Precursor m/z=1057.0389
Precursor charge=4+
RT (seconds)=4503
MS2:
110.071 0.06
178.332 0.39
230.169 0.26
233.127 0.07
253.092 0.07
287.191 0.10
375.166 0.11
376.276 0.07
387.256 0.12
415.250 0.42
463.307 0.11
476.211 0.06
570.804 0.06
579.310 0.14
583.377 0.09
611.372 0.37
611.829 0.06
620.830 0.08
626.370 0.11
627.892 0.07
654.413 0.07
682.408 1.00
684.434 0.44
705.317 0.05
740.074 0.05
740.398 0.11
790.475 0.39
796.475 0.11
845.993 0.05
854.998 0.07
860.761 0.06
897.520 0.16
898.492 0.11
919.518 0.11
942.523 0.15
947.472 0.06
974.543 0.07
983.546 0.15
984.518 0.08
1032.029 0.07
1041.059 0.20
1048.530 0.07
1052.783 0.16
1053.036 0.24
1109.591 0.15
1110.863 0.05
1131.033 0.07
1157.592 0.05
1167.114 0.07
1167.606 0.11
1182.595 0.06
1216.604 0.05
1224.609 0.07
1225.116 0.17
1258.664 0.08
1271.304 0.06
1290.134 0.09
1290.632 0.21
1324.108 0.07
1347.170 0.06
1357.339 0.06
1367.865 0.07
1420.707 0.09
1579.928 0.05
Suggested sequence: (tmt)-GQPVAPYNTTQFLMDDHDQEEPDLK(tmt)TGLYSK(tmt)
Confidence: almost certain
Competing matches: none found
Modified residues: a TMT 6/10/11-plex tag on the N-terminus, a TMT 6/10/11-plex tag on K25 and a TMT 6/10/11-plex tag on K31
Molecular formula: C179[13C]12H293N42[15N]3O60S
Explained intensity: 74%
Backbone bonds with an ion: 21 of 30
Source protein: Protein HEXIM1 (HEXIM1, O94992)
Position in protein: 197-227
Organism: Homo sapiens
Precursor neutral mass: 4224.126 Da
Order taken from the database: P3-V4, P6-Y7, N8-T10, Q11-L13, P22-D23, G27-L28
Peaks accounted for:
  376.276 y1
  463.307 y2
  626.370 y3
  796.475 y5
  897.520 y6
  627.892 y7²⁺
  1367.865 y8
  684.434 y8²⁺
  790.475 y10²⁺
  854.998 y11²⁺
  919.518 y12²⁺
  983.546 y13²⁺
  1041.059 y14²⁺
  1109.591 y15²⁺
  1224.609 y17²⁺
  1290.134 y18²⁺
  287.191 b1
  415.250 b2
  611.372 b4
  682.408 b5
  942.523 b7
  1258.664 b10
  845.993 y11-H2O²⁺
  974.543 y13-H2O²⁺
  387.256 a2
  583.377 a4
  654.413 a5
  1052.783 precursor-NH3⁴⁺
  253.092 DH internal
  375.166 PYN internal
  476.211 PYNT internal
  705.317 PYNTTQ internal
  110.071 imm H
  230.169 whole tag
  1053.036 precursor-NH3⁴⁺ M+1
  1225.116 y17²⁺ M+1
  1290.632 y18²⁺ M+1

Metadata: The biological material was derived from Homo sapiens. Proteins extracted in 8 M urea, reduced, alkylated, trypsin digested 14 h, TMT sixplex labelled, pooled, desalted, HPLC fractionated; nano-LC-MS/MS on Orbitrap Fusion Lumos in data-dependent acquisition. Sample details: material: cultured cells. Proteins were digested with trypsin. Instrument: Orbitrap Fusion Lumos; fragmentation: HCD.